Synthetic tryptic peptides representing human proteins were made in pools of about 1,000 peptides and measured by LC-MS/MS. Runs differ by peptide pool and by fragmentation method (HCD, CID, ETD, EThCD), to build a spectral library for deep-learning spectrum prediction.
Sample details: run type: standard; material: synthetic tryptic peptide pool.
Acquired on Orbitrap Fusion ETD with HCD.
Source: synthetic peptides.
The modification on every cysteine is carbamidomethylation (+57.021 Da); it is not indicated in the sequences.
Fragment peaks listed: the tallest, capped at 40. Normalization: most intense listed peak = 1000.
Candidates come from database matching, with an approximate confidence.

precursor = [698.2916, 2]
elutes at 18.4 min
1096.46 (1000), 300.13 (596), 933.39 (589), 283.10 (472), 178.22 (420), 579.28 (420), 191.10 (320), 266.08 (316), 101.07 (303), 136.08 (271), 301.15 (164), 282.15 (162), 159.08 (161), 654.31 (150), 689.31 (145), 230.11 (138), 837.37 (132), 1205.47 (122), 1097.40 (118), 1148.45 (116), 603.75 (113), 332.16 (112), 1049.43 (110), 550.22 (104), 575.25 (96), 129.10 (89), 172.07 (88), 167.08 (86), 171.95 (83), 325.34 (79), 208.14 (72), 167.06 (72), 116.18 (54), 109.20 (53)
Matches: {"NGQYGCHPYAGTA": "99%"}
Modified residues: only the fixed ones
Matched intensity: 68%
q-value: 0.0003
Termini: one end was not made by the enzyme
Fragment annotation: immonium Q = 101.07, immonium Y = 136.08, int GT = 159.08, b2 = 172.07, y2 = 191.10, y3-H2O = 230.11, b3-NH3 = 283.10, b3 = 300.13, y4-H2O = 301.15, int PYA = 332.16, y6 = 579.28, y11-H2O 2+ = 603.75, y9 = 933.39, y10 = 1096.46, b10 = 1148.45, b11 = 1205.47